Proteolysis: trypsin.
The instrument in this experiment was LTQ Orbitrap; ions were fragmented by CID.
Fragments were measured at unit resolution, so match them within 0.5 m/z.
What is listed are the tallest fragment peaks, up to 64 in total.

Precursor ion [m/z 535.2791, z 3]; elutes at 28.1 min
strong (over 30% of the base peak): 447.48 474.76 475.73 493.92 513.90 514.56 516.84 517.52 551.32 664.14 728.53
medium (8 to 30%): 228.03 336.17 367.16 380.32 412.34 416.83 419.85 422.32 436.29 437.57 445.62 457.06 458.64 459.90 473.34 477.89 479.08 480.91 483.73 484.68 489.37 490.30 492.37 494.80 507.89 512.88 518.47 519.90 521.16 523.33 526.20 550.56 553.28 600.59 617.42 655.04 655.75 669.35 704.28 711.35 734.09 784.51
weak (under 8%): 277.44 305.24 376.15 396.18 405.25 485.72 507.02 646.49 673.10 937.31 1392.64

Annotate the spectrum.
y(6) 711.35 | y(8) 2+ +YL 493.92 | y(10) 2+ +VL 600.59 | y(11) 2+ +Q 664.14 | b(3) +M[Oxidation]EQ 405.25 | b(5) +VL 617.42 | b(7) 2+ +YL 447.48

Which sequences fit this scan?
M[Oxidation]EQVLYLGSYTKR
Conf.: almost certain
Other candidates: none found

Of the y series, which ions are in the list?
y6, y8, y10 and y11.